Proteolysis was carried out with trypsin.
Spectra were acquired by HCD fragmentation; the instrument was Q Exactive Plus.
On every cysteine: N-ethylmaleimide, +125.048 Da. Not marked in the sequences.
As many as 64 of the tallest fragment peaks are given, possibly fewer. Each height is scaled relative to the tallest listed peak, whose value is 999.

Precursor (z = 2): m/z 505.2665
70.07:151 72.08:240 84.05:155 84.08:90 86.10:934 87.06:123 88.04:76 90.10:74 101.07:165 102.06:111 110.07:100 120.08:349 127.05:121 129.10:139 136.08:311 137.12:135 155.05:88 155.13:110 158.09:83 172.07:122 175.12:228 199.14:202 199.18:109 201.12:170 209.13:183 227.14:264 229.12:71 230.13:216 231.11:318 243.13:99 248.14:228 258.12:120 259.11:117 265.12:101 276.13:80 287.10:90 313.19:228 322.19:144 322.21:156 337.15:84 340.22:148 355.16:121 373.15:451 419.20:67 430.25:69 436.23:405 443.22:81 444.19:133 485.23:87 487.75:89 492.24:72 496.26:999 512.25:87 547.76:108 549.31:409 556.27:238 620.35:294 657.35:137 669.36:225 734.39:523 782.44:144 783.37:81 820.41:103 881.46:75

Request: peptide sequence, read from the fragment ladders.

Precursor at m/z 505.2665 and 2+, hence neutral mass 1008.518 Da.

y series from the C-terminal end, starting value H2O + H+ (19.018):
y1 175.12: +156.10 = R
y2 322.19: +147.07 = F
y3 436.23: +114.04 = N
y4 549.31: +113.08 = L/I
y5 620.35: +71.04 = A
y6 734.39: +114.04 = N
y7 881.46: +147.07 = F
Step from the final y ion to the whole peptide (MH+): 128.07 = Q

The peptide comes out as QFNALNFR, calculated mass 1008.514 Da. The masses do not tell L from I, so that choice is not read from the ladders.

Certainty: 0.99
Fragment annotation: imm(Q-NH3) at 84.05, imm(L/I) at 86.10, imm(N) at 87.06, a1 at 101.07, imm(F) at 120.08, y1-NH3 at 158.09, y1 at 175.12, a2 at 248.14, b2-H2O at 258.12, b2-NH3 at 259.11, b2 at 276.13, y2 at 322.19, b3-NH3 at 373.15, y3-NH3 at 419.20, y3 at 436.23, b4-NH3 at 444.19, prec-H2O^2 at 496.26, y4 at 549.31, y5 at 620.35, y6 at 734.39, y7 at 881.46
Further peaks fit a co-eluting peptide: GNDIEYYTIHMR (3+, m/z 504.57): b2 at 172.07, b3 at 287.10, y3 at 443.22, y5 at 657.35, y6 at 820.41